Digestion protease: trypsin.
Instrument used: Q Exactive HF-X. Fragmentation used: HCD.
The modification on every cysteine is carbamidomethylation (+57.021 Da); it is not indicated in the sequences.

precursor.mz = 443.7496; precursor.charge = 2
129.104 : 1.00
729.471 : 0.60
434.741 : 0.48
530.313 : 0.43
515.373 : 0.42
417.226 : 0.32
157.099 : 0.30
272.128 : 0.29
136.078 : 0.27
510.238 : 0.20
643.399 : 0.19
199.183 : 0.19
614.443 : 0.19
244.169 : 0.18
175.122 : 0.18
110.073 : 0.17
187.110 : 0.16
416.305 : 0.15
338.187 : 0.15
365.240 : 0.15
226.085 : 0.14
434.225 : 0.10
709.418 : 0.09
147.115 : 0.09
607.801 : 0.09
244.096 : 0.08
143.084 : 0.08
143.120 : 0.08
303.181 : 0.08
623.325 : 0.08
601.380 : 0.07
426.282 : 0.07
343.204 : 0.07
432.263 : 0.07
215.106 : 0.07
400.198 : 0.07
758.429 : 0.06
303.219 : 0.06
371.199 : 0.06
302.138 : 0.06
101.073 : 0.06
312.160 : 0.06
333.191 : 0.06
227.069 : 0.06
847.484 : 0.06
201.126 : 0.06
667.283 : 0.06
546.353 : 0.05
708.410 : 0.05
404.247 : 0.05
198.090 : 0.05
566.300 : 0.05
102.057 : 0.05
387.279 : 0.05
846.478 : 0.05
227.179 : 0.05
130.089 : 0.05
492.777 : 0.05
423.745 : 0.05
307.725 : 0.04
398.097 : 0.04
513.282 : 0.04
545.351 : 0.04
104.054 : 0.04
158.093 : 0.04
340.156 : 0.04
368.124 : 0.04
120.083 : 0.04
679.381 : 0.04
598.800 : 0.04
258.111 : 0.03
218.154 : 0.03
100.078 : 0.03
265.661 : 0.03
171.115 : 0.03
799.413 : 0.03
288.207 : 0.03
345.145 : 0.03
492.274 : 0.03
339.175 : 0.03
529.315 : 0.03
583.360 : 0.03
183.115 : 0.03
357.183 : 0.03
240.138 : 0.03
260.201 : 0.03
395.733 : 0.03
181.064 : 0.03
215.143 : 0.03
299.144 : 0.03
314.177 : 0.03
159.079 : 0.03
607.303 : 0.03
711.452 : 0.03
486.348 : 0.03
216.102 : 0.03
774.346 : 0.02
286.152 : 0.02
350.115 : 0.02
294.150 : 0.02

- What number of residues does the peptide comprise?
  Peptide length = 7 residues.

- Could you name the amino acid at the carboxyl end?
  Arginine, i.e. R.

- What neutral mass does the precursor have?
  885.485 Da, found by subtracting 1.00728 from the m/z and multiplying the difference by 2.

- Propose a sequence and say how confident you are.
  QDILNQR, probability 90%

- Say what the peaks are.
  y1 (175.12), y2 (303.18), y3 (417.23), y4 (530.31), y4^2 (265.66), y5 (643.40), y6 (758.43), b2 (244.10), b3 (357.18), y1-NH3 (158.09), y2-NH3 (286.15), y3-NH3 (400.20), y4-NH3 (513.28), b2-H2O (226.09), b2-NH3 (227.07), b3-H2O (339.18), b3-NH3 (340.16), b5-H2O (566.30), a1 (101.07), a2 (216.10), precursor-H2O^2 (434.74)
Likely interfering peptide: IDDHHYIVSAR, 3+, precursor 442.56. Ions: y3 (333.19), y4 (432.26), y5 (545.35), y6 (708.41)